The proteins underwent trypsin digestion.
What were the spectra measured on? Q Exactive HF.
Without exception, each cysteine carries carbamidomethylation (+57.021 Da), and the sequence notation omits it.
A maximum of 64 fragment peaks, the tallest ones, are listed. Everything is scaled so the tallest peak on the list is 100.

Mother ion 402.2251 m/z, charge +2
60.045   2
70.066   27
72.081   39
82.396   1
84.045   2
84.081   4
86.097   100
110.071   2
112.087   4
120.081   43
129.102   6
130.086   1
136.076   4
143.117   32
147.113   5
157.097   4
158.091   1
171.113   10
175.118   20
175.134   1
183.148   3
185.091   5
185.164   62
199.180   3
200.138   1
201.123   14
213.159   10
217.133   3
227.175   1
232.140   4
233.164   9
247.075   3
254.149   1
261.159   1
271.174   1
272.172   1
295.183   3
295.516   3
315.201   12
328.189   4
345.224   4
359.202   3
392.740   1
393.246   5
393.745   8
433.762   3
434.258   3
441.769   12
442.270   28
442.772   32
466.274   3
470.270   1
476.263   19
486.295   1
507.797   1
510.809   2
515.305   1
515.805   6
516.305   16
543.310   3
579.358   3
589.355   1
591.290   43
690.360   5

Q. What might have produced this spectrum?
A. LVDMLGR (99%)

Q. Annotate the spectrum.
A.
ion	m/z
imm L/I	86.097
a2	185.164
y5	591.290
imm V	72.081
LG-28 internal	143.117
y1	175.118
y4	476.263
b2	213.159
LG internal	171.113
y6	690.360
b3	328.189
imm R-17	112.087
y3	345.224
y2	232.140
DM internal	247.075
y1-17	158.091

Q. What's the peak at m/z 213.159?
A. m/z 213.159 represents b2, namely the first 2 residues (LV), charge 1+.